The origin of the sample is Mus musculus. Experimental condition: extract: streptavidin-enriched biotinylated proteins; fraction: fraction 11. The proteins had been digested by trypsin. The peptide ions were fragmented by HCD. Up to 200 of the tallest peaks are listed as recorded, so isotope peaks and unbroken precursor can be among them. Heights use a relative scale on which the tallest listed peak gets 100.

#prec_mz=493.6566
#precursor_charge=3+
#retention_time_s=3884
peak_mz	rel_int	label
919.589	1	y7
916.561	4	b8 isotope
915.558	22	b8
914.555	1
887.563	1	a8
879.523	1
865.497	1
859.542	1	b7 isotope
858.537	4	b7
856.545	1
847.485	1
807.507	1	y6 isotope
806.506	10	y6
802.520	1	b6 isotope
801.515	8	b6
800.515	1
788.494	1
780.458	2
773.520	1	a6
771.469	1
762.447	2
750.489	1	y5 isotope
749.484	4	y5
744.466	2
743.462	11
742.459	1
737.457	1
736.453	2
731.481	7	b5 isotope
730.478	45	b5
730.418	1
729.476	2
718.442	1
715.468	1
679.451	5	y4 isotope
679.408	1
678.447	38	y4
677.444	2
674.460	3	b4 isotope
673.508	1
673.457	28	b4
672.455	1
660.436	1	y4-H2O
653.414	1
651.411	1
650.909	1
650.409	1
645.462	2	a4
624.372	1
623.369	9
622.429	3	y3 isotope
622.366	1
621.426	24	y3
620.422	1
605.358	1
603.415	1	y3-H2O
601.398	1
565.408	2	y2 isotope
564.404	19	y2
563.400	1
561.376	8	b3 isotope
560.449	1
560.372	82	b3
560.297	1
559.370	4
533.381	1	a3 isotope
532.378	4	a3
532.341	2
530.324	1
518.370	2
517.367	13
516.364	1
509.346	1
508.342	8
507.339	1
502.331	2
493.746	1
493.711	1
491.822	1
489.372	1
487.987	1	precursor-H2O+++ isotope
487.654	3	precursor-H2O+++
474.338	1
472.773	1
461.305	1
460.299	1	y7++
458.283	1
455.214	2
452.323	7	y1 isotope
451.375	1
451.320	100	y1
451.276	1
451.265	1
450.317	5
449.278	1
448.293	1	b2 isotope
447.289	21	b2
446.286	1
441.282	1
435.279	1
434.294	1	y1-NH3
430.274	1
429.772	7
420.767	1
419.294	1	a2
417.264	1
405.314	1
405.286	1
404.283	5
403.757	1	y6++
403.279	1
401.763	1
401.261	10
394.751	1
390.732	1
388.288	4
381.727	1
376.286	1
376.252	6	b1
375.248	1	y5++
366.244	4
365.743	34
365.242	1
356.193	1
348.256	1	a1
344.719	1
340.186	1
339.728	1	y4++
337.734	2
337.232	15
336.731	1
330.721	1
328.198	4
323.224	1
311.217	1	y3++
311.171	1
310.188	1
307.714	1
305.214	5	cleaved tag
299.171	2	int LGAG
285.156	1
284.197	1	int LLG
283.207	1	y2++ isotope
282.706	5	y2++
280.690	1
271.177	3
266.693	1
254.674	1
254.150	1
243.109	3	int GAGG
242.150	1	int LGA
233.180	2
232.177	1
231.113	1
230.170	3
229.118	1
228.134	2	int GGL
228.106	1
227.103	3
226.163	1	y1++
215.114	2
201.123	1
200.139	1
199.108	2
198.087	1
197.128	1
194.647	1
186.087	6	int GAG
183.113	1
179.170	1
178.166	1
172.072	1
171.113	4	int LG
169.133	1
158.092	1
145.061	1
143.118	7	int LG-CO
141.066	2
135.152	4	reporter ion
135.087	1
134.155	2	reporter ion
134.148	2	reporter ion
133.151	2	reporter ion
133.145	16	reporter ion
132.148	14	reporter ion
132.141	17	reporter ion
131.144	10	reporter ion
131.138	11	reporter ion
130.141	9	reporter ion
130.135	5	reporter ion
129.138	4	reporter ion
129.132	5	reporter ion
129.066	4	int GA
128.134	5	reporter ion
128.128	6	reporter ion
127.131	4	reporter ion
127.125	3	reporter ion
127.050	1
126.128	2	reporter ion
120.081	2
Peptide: (tmtpro)-AALLGAGGLK(tmtpro), probability 99%
Modifications: a TMTpro tag on the N-terminus and a TMTpro tag on K10
Chemical formula: C55[13C]14H121N13[15N]4O17
Precursor error: +0.2 ppm
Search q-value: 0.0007
Source protein: Death-associated protein kinase 3 (Dapk3, O54784)
Protein positions: 396-405
Taxon: Mus musculus
Stretches of unproven order: none